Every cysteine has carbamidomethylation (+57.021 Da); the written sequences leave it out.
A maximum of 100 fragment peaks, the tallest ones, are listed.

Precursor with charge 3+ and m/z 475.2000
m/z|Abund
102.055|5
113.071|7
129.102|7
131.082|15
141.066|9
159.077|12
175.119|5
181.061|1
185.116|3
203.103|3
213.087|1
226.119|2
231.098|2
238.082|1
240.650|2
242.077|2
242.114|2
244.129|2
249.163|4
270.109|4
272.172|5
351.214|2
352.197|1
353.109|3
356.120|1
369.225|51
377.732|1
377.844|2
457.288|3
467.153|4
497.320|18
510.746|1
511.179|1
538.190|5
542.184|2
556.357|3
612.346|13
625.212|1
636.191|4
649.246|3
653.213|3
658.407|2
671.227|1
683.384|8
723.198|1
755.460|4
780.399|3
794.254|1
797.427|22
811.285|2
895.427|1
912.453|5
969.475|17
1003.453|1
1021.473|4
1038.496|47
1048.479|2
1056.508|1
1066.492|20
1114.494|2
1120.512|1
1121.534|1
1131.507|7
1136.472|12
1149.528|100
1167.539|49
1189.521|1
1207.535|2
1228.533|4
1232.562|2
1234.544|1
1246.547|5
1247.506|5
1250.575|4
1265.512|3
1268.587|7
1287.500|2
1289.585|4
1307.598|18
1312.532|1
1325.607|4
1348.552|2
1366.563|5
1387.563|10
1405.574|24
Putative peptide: GTES(ph)GDNADKPPR - favoured, 80% / GT(ph)ESGDNADKPPR - outside chance, 15%
From protein: CSD domain-containing protein (A0A913XFC3); Residues: 142-154; Species: Exaiptasia diaphana
Fragment matches under the best match: 175.119 [y1], 272.172 [y2], 369.225 [y3], 185.116 [y3(2+)], 497.320 [y4], 249.163 [y4(2+)], 612.346 [y5], 683.384 [y6], 797.427 [y7], 912.453 [y8], 969.475 [y9], 1136.472 [y10], 1265.512 [y11], 1366.563 [y12], 159.077 [b2], 351.214 [y3-18], 352.197 [y3-17], 240.650 [y4-17(2+)], 780.399 [y7-17], 895.427 [y8-17], 1038.496 [y10-98], 1167.539 [y11-98], 1247.506 [y11-18], 1268.587 [y12-98], 1348.552 [y12-18], 141.066 [b2-18], 270.109 [b3-18], 723.198 [b7-18], 131.082 [a2], 203.103 [TE-28 internal], 213.087 [TE-18 internal], 231.098 [TE internal], 244.129 [DK internal], 102.055 [imm. E]

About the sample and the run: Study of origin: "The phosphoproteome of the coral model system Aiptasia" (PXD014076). Origin (species): Exaiptasia diaphana. Recorded for this sample: material: whole anemones; extract: TiO2 phosphopeptide enrichment after high pH fractionation. Protease: trypsin. Fragment m/z values are singly charged equivalents where a charge could be assigned, and as recorded otherwise.